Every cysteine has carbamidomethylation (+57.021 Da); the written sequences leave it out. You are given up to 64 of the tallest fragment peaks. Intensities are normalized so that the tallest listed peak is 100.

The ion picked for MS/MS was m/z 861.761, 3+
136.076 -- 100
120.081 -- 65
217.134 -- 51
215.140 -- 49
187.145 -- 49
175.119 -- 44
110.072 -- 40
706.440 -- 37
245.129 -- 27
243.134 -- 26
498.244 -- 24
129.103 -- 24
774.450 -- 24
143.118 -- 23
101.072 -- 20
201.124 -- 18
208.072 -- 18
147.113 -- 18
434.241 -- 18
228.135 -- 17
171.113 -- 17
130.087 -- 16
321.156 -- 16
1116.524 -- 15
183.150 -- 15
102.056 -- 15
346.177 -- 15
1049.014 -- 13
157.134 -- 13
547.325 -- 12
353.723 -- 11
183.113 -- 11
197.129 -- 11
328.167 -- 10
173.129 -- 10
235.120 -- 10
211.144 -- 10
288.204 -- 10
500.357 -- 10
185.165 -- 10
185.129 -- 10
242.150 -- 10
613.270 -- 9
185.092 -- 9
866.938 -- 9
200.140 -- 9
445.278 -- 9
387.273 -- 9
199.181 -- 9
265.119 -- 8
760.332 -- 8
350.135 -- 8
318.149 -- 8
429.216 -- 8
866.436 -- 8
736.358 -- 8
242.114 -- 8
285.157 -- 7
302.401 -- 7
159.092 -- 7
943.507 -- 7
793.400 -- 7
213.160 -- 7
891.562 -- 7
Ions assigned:
- 175.119: y1+ +R
- 498.244: y4+ +HAD
- 613.270: y5+ +D
- 760.332: y6+ +F
- 1116.524: y9+ +GGK[GG]
- 736.358: y12++ +NLQ
- 866.436: y14++ +FL
- 1049.014: y17++ +TTY
- 243.134: b2+ +IE
- 215.140: a2+
- 328.167: internal PFT-H2O
- 346.177: internal PFT
- 101.072: immonium Q
- 102.056: immonium E
- 110.072: immonium H
- 120.081: immonium F
- 136.076: immonium Y
- 866.938: y14++ isotope
Possible identities:
1. IEPFTTYFLNLQGGK[GG]FDHADR (prob. 0.90)
Molecular formula: C118H171N31O35; Calculated mass: 2582.2554 Da; Intensity explained: 42%; Backbone bonds with an ion: 9 of 20; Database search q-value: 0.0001; Species: Homo sapiens; Precursor neutral mass: 2582.261 Da; Order not shown by the fragments: I1-E2, P3-F4, T5-Y7, F8-L9, N10-Q12, G13-K15, H18-D20

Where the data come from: The sample was obtained from Homo sapiens. Lysis in SDC buffer, reduction/alkylation, trypsin/LysC digestion; basic reversed-phase fractionation into 96 fractions concatenated into pools; K-ε-GG antibody diGly enrichment; nanoLC (50 cm C18) on Q Exactive HF-X, DDA Top12 HCD for library. Experimental condition: strain: U2OS; material: cells; treatment: MG132 (proteasome inhibitor); dose: 10 µM; time: 4 h; medium: DMEM with 10% fetal bovine serum; extract: diGly (K-ε-GG) antibody enrichment; fraction: pool P2. The digest was prepared with trypsin. The fragments were produced by HCD.